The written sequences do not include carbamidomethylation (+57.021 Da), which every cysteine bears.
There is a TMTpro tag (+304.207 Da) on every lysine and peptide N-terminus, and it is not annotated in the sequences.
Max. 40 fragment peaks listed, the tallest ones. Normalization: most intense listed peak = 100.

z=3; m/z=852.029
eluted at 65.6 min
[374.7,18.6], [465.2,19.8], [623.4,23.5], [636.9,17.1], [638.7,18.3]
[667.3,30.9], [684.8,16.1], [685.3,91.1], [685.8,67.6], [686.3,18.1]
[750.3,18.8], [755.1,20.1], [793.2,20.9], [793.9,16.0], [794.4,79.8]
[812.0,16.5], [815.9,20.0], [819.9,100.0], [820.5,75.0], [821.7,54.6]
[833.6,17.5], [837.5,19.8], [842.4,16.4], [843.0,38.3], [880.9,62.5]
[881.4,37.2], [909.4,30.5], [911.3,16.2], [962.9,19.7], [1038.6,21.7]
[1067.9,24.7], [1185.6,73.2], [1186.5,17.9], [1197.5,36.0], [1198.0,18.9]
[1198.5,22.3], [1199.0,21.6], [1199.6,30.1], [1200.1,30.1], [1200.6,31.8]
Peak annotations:
* 374.7 = b4(2+)
* 685.3 = b8(2+)
* 794.4 = y7
* 880.9 = b11(2+)
* 909.4 = y8
* 1038.6 = y9
* 1067.9 = y17(2+)
* 1185.6 = y10
* 1186.5 = y10+i
Peptide: DRGDCCWDFEDTCVASTR
Reliability: high
Not ruled out: none found
Elemental formula: C97[13C]7H157N29[15N]2O38S3 | Calculated mass: 2553.0643 Da | Share of listed intensity explained: 32% | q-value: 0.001 | Neutral mass: 2553.065 Da | Order taken from the database: R2-D4, C5-D8, T12-R18

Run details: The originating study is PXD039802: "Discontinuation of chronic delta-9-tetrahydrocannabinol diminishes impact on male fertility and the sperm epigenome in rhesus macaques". The sample is from Macaca mulatta. Conditions of this sample: run type: fraction series; material: seminal fluid; mixed conditions: pre-THC, moderate THC, heavy THC and post-discontinuation samples plus pooled reference. Proteins were cut into peptides with trypsin. The peptides were measured on Orbitrap Fusion. Fragment masses are of low resolution, good to about 0.5 m/z.